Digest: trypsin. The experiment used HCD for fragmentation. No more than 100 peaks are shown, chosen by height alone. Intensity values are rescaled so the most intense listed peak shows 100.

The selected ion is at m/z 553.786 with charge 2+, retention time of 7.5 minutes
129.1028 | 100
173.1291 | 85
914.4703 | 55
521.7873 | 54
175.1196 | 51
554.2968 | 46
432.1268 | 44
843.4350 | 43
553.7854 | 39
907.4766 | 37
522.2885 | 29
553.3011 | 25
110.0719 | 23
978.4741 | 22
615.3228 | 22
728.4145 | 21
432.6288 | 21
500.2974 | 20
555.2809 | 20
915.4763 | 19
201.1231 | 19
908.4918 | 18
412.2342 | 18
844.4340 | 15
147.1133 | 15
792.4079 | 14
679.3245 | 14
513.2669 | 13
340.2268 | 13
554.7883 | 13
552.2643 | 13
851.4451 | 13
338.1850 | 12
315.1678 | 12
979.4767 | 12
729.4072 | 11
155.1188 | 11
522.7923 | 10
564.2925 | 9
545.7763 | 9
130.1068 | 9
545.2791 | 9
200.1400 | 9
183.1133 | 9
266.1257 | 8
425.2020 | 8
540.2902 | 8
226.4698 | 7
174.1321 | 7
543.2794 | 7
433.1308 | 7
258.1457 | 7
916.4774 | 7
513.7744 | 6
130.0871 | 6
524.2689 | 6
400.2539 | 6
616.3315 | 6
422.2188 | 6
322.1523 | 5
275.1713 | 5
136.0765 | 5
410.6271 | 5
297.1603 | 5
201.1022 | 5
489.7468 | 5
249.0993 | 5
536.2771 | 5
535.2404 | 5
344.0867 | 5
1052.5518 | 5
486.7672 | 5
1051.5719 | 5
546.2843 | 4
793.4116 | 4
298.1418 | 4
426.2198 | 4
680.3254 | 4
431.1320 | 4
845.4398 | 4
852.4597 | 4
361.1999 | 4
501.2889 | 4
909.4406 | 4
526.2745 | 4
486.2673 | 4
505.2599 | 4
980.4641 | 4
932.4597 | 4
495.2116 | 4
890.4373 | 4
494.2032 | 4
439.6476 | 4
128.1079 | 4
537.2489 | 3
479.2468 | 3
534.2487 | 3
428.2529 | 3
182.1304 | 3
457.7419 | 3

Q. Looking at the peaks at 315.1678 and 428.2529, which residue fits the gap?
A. The spacing of 113.0851 matches leucine or isoleucine (L/I), whose residue mass is 113.0841.

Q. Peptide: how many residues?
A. It contains 9 residues.

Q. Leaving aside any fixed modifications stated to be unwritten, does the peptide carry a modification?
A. Yes, oxidation on M6.

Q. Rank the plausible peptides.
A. KADIDM[Oxidation]NKR
Reliability: firm, 99%

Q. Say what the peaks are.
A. 175.1196 = y1 | 564.2925 = y4 | 679.3245 = y5 | 792.4079 = y6 | 978.4741 = y8 | 489.7468 = y8++ | 200.1400 = b2 | 315.1678 = b3 | 428.2529 = b4 | 543.2794 = b5 | 932.4597 = b8 | 500.2974 = y4-CH4SO | 546.2843 = y4-H2O | 615.3228 = y5-CH4SO | 843.4350 = y7-CH4SO | 914.4703 = y8-CH4SO | 457.7419 = y8-CH4SO++ | 182.1304 = b2-H2O | 183.1133 = b2-NH3 | 297.1603 = b3-H2O | 298.1418 = b3-NH3 | 521.7873 = p-CH4SO++ | 545.2791 = p-NH3++ | 553.7854 = p++ | 522.2885 = p-CH4SO++ 13C | 522.7923 = p-CH4SO++ 13C2 | 545.7763 = p-NH3++ 13C | 616.3315 = y5-CH4SO 13C | 680.3254 = y5 13C | 793.4116 = y6 13C | 844.4340 = y7-CH4SO 13C | 845.4398 = y7-CH4SO 13C2 | 915.4763 = y8-CH4SO 13C | 916.4774 = y8-CH4SO 13C2 | 979.4767 = y8 13C